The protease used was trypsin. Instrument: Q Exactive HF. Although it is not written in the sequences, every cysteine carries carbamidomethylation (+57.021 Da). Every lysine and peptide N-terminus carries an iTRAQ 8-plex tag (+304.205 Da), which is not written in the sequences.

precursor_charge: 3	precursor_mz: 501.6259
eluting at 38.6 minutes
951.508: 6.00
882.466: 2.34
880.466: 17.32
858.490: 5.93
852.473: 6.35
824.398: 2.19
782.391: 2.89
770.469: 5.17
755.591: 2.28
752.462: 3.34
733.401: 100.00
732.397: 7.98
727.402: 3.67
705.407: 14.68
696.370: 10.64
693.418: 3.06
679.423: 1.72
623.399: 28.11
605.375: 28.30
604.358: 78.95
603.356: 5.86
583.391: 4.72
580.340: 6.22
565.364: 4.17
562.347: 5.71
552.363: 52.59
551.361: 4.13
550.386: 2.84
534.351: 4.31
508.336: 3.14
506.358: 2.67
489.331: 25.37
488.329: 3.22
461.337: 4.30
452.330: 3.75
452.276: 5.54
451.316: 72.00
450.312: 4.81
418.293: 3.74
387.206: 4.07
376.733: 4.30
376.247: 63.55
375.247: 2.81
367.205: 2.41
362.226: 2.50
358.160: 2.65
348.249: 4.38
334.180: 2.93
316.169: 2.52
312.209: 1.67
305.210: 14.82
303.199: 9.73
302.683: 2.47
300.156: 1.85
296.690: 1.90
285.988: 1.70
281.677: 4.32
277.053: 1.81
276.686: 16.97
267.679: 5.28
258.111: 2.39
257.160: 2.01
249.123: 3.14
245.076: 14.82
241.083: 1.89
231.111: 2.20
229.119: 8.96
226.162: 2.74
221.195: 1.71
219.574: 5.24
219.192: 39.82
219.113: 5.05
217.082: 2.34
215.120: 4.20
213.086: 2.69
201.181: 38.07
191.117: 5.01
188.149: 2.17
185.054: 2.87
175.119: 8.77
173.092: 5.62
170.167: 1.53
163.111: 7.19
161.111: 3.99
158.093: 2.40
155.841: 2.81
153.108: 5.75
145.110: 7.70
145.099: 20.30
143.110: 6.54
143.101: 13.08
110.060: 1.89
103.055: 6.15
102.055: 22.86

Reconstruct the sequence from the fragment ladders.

The precursor ion at m/z 501.6259 carries charge 3+, so its neutral mass is 1501.856 Da.

y series, reading in from the C-terminus, initial value water plus a proton (19.018):
y1 451.316: +432.298 = K(+304.21)
y2 552.363: +101.047 = T
y3 623.399: +71.036 = A
y4 770.469: +147.070 = F
From the final y ion to the full peptide (MH+): 732.39 = residues not identified by this step

For the b series, read from the N-terminus and start from a proton (1.007):
b1 376.247: +375.240 = A with the terminal +304.21
b2 489.331: +113.084 = L/I
b3 604.358: +115.027 = D
b4 733.401: +129.043 = E
b5 880.466: +147.065 = F
b6 951.508: +71.042 = A
Step from the last b ion to MH+ less water: 533.34 = a gap that may be K(+304.21) + T (this step gives no order)

The peptide ALDEFATK is the match, with a theoretical mass of 1501.860 Da. The steps do not tell L from I, so the letters chosen there are not shown by the ladders.

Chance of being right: 99%
Interpreted peaks: 733.401 (b4), 604.358 (b3), 451.316 (y1), 376.247 (b1), 552.363 (y2), 623.399 (y3), 489.331 (b2), 102.055 (imm. E), 880.466 (b5), 276.686 (y2²⁺), 245.076 (internal-DE), 305.210 (intact tag), 705.407 (a4), 303.199 (y3-H2O²⁺), 229.119 (internal-LD), 852.473 (a5), 951.508 (b6), 173.092 (internal-AT), 267.679 (y2-H2O²⁺), 770.469 (y4), 219.113 (internal-FA), 191.117 (internal-FA-CO), 348.249 (a1), 534.351 (y2-H2O), 461.337 (a2), 376.733 (y4-H2O²⁺), 752.462 (y4-H2O), 226.162 (y1²⁺), 358.160 (internal-LDE), 217.082 (internal-DE-CO), 312.209 (y3²⁺)